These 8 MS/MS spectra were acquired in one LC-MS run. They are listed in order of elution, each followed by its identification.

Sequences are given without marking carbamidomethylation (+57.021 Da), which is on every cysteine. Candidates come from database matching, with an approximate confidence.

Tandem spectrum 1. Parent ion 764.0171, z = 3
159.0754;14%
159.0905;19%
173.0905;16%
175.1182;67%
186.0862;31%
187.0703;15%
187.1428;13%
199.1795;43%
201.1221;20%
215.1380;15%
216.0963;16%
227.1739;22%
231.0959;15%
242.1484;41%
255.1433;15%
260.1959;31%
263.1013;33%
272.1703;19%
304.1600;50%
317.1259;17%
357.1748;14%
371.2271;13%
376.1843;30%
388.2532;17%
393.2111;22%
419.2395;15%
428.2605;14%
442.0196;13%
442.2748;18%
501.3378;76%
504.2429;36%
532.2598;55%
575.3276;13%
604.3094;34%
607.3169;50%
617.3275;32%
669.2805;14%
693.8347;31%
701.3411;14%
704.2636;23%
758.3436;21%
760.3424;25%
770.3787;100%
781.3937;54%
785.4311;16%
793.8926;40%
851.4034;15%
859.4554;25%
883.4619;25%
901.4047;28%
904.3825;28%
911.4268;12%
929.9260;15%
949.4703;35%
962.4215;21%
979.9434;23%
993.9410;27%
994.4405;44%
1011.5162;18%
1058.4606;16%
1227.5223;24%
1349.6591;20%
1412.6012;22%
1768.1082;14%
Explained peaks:
y1	175.12
y2	304.16
y6	760.34
y8^2+	532.26
y11^2+	693.83
y13^2+	793.89
y14^2+	851.40
b6	704.26
b8	904.38
b11	1227.52
b17^2+	993.94
b18^2+	1058.46
precursor-17^3+	758.34
b17^2+ iso1	994.44
Leading candidate: MGERDDSLPPEFRPTEEER
Probability: 90%
Mods: none | Molecular formula: C95H148N28O36S | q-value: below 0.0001 | Protein's organism: Sparus aurata | Stretches of unproven order: M1-D5, S7-L8, P9-E11, F12-R13, P14-E17

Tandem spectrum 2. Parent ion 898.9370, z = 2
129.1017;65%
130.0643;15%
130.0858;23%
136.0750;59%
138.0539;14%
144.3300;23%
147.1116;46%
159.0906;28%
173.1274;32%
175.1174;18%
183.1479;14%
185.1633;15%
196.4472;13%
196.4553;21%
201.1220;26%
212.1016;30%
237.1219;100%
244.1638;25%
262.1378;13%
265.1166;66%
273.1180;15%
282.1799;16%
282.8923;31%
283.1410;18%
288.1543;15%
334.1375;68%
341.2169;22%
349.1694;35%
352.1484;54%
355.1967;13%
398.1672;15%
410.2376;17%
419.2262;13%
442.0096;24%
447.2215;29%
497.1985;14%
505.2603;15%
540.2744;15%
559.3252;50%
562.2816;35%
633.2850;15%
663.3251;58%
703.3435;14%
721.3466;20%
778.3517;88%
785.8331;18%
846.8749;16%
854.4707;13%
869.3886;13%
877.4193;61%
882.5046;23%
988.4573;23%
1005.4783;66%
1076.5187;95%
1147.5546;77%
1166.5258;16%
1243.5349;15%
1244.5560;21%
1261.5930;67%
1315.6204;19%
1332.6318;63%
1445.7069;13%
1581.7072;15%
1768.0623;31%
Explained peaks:
y1	147.11
y2	262.14
y3	349.17
y5	505.26
y6	562.28
y7	663.33
y8	778.35
y9	877.42
y10	1005.48
y11	1076.52
y12	1147.55
y13	1261.59
y14	1332.63
y15	1445.71
b2	265.12
b3	352.15
b7	721.35
y1-18	129.10
y1-17	130.09
y10-17	988.46
y13-17	1244.56
b3-18	334.14
b4-18	447.22
b6-17	633.29
a2	237.12
int SL-28	173.13
int SL	201.12
imm. Y	136.08
Leading candidate: TYSLANAAQVDTGGVSDK
Probability: 99%
Mods: none | Molecular formula: C75H121N21O30 | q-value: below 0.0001 | Protein's organism: Sparus aurata | Stretches of unproven order: T1-Y2, G14-V15

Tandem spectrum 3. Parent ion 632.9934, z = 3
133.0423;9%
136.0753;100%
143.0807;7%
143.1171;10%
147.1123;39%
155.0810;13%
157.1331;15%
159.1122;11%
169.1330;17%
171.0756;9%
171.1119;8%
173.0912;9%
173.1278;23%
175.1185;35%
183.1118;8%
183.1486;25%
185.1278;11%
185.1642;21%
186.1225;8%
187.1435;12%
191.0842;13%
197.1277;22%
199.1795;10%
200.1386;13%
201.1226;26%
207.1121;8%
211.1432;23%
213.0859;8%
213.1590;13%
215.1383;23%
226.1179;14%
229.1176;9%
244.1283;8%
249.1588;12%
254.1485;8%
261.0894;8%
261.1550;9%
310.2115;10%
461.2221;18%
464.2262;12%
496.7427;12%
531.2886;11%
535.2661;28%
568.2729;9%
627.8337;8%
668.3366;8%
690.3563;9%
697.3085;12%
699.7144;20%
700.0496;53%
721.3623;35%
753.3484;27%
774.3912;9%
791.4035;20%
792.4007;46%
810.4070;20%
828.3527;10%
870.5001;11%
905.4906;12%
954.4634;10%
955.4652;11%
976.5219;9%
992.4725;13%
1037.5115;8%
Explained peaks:
y1	175.12
y4	464.23
y5	535.27
y7	721.36
y8	792.40
y9	905.49
y10	976.52
b8	753.35
b10^2+	461.22
b11	992.47
b11^2+	496.74
y8-18	774.39
int GPA	226.12
Leading candidate: EHGATSLGPAALASVAMASR
Probability: 90%
Mods: none | Molecular formula: C79H133N25O27S | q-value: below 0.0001 | Protein's organism: Sparus aurata | Stretches of unproven order: E1-G8, P9-A10, S14-V15, M17-S19

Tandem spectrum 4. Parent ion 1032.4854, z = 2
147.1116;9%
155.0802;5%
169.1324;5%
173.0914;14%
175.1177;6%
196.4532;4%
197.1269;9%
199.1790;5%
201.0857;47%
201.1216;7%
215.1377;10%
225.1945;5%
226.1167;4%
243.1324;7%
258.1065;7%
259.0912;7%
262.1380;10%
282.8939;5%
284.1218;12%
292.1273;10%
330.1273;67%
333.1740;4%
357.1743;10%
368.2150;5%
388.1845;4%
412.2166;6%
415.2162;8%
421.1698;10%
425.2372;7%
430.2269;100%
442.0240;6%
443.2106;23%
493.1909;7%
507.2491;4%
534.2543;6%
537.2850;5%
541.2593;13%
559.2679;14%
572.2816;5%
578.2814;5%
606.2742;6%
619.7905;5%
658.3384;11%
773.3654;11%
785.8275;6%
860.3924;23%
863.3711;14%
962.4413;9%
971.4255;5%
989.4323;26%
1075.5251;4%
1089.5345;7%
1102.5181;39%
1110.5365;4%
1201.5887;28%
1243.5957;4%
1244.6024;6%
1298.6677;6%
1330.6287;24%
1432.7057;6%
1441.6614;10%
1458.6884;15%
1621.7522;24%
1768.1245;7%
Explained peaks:
y1	147.11
y2	262.14
y3	333.17
y4	430.23
y5	559.27
y6	658.34
y7	773.37
y8	860.39
y9	989.43
y10	1102.52
y11	1201.59
y12	1330.63
y13	1458.69
y14	1621.75
b2	201.09
b3	330.13
b4	443.21
b5	606.27
b7	863.37
b8	962.44
b9	1075.53
y4-18	412.22
y5-18	541.26
y9-18	971.43
y13-17	1441.66
a2	173.09
a4	415.22
a5	578.28
int EI-28	215.14
int EI	243.13
int QE	258.11
int EE	259.09
int PAD	284.12
int YQ	292.13
int QEV	357.17
int YQE	421.17
int EIYQ	534.25
Leading candidate: AEEIYQEVLESDVEPADK
Probability: 99%
Mods: none | Molecular formula: C89H138N20O36 | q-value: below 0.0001 | Protein's organism: Sparus aurata | Stretches of unproven order: A1-E2

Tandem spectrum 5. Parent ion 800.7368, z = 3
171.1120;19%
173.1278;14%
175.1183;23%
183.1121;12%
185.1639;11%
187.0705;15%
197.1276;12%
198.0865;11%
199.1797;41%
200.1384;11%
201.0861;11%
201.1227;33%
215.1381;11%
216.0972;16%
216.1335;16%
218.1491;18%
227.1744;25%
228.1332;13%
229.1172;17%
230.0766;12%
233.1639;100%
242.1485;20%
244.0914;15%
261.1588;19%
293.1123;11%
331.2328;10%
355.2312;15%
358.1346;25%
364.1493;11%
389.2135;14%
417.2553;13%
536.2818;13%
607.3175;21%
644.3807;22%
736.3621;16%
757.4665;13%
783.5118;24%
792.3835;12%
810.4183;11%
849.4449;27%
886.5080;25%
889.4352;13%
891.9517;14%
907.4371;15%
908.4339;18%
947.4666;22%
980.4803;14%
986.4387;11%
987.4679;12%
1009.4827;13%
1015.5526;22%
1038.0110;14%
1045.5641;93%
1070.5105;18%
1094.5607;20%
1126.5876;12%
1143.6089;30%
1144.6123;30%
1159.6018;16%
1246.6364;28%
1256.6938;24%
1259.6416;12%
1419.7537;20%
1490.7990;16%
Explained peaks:
y3	417.26
y5	644.38
y6	757.47
y7	886.51
y8	1015.55
y9	1143.61
y10	1256.69
y11	1419.75
y12	1490.80
y13^2+	810.42
y14^2+	891.95
y17^2+	1070.51
b2	261.16
y9-17	1126.59
y15-17^2+	947.47
a2	233.16
int NDQ	358.13
int YEA	364.15
y9 iso1	1144.61
Leading candidate: FINDQYEAYLQEEININRK
Probability: 90%
Mods: none | Molecular formula: C107H162N28O35 | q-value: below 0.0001 | Protein's organism: Sparus aurata | Stretches of unproven order: F1-I2, N3-Q5, N15-I16, N17-K19
Probable co-eluting peptide: LLQSNPVLEAFGNAK (2+), giving y2 218.15, b2 227.17, b3 355.23, y4 389.21, y5 536.28, y6 607.32, y7 736.36, y8 849.44, y10 1045.56, y11 1159.60, y12 1246.64

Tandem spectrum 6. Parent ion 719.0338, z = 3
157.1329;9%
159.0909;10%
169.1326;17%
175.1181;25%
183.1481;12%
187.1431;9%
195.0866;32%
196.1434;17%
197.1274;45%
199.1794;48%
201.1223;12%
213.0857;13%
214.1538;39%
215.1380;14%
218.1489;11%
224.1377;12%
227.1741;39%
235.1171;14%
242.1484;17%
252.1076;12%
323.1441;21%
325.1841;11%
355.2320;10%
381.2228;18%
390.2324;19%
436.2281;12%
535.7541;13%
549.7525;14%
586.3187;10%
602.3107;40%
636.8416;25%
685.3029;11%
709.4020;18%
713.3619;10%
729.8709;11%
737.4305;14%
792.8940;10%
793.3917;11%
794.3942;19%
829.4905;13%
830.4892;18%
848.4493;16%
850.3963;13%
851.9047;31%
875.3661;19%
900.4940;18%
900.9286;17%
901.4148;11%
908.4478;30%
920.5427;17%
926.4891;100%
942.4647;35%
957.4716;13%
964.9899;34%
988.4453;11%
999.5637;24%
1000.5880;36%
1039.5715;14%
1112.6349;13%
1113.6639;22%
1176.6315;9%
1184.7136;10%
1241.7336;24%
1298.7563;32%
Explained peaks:
y2	218.15
y4	390.23
y6	602.31
y9	926.49
y10	1039.57
y11	1176.63
y14^2+	792.89
y15^2+	850.40
y16^2+	900.93
y17^2+	957.47
b2	242.15
b3	355.23
y2-17	201.12
b2-18	224.14
b9-18^2+	549.75
a2	214.15
int LPN	325.18
y14^2+ iso1	793.39
Leading candidate: QLLTDFCTHLPNLPDATAK
Probability: 99%
Mods: only the fixed ones | Molecular formula: C95H151N25O30S | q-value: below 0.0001 | Protein's organism: Sparus aurata | Stretches of unproven order: Q1-L2, F6-T8, P11-L13, P14-D15, A16-T17, A18-K19

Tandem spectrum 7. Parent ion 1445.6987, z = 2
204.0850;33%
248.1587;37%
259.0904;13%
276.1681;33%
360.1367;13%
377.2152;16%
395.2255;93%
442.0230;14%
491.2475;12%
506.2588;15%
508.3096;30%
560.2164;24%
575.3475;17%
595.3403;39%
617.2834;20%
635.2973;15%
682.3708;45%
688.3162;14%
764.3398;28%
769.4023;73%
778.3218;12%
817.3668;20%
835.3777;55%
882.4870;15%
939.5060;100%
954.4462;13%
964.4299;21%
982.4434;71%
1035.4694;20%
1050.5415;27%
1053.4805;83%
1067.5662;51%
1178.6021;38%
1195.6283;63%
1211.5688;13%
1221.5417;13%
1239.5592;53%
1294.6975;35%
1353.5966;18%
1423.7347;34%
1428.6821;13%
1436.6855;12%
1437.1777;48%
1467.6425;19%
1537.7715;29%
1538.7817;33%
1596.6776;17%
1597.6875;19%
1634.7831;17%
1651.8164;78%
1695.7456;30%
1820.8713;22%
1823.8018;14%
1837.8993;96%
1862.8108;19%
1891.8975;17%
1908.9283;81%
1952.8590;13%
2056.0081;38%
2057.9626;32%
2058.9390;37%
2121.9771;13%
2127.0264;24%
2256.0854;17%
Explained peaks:
y2	248.16
y3	395.23
y4	508.31
y5	595.34
y6	682.37
y7	769.40
y8	882.49
y9	939.51
y10	1067.57
y11	1195.63
y12	1294.70
y13	1423.73
y14	1537.77
y15	1651.82
y16	1837.90
y17	1908.93
y18	2056.01
y19	2127.03
y20	2256.09
b2	276.17
b3	377.22
b4	506.26
b5	635.30
b6	764.34
b7	835.38
b8	982.44
b9	1053.48
b10	1239.56
b11	1353.60
b12	1467.64
b13	1596.68
b14	1695.75
b15	1823.80
b18	2121.98
y10-17	1050.54
y11-17	1178.60
y15-17	1634.78
y16-17	1820.87
y17-17	1891.90
b5-18	617.28
b7-18	817.37
b8-18	964.43
b9-18	1035.47
b10-18	1221.54
a8	954.45
a10	1211.57
precursor-18^2+	1436.69
precursor-17^2+	1437.18
int EE	259.09
int TEE	360.14
y14 iso1	1538.78
b13 iso1	1597.69
Leading candidate: FKTEEEAFAWNNEVQQGLSSSIFTK
Probability: 99%
Mods: none | Molecular formula: C130H192N32O43 | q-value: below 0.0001 | Protein's organism: Sparus aurata | Stretches of unproven order: F1-K2, T24-K25

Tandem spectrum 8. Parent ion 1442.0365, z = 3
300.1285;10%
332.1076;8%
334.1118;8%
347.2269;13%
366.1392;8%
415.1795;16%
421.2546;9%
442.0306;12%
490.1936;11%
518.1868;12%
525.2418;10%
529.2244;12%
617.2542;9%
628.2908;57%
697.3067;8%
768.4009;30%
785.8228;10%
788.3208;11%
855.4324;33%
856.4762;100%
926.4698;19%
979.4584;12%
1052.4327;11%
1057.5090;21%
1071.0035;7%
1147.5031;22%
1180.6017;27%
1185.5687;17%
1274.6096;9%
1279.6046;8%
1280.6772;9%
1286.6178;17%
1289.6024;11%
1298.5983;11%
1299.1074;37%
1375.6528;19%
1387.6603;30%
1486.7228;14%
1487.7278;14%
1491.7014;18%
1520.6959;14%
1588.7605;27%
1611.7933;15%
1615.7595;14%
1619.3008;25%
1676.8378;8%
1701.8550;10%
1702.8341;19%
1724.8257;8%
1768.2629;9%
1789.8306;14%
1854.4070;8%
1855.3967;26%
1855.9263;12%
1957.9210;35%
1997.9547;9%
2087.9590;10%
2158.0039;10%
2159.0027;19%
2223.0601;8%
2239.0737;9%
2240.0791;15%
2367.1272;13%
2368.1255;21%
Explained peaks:
y3	421.25
y6	768.40
y7	855.43
y8	926.47
y9	1057.51
y10	1185.57
y11	1286.62
y12	1387.66
y13	1486.72
y14	1615.76
y16	1789.83
y18	1957.92
y18^2+	979.46
y20	2158.00
y30^2+	1619.30
y34^2+	1854.41
b3	332.11
b4	518.19
b5	617.25
b21	2367.13
y21-18	2239.07
a4	490.19
y13 iso1	1487.73
y20 iso1	2159.00
y21-18 iso1	2240.08
b21 iso1	2368.13
Leading candidate: SEDWVDQNLPLTERELAAVAEPASSEVTTQMASPSYFVR
Probability: 90%
Mods: none | Molecular formula: C188H291N49O66S | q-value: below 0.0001 | Protein's organism: Sparus aurata | Stretches of unproven order: S1-D3, D6-L9, P10-V19, A20-E21, P22-A23, P34-Y36, F37-R39

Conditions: The sample originates from Sparus aurata. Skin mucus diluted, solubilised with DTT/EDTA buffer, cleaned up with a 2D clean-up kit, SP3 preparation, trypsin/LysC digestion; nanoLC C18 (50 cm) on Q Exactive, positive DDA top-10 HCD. Conditions of this sample: material: skin mucus; treatment: hypoxia. The protease used was trypsin. What were the spectra measured on? Q Exactive.